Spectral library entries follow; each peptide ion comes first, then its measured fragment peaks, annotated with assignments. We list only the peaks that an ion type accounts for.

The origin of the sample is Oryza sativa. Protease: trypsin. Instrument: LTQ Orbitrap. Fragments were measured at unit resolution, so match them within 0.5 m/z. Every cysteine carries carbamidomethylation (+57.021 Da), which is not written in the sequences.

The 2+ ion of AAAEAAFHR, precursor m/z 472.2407
    Peak: 143.11 / 1.5 b2
    Peak: 175.08 / 4.3 y1
    Peak: 214.11 / 3.9 b3
    Peak: 301.23 / 4.2 y5^2+
    Peak: 312.27 / 10.1 y2
    Peak: 325.17 / 4.4 b4-18
    Peak: 401.37 / 49.9 y7^2+
    Peak: 436.70 / 5.4 y8^2+
    Peak: 459.31 / 20.0 y3
    Peak: 460.39 / 5.2 y3 isotope
    Peak: 463.12 / 100.0 prec-18^2+
    Peak: 530.36 / 28.6 y4
    Peak: 531.40 / 8.1 y4 isotope
    Peak: 601.35 / 34.3 y5
    Peak: 602.35 / 15.7 y5 isotope
    Peak: 730.39 / 13.0 y6
    Peak: 731.31 / 4.0 y6 isotope
    Peak: 769.29 / 8.8 b8
    Peak: 770.38 / 2.0 b8 isotope
    Peak: 801.44 / 10.4 y7
    Peak: 802.55 / 3.9 y7 isotope
ID confidence: 99%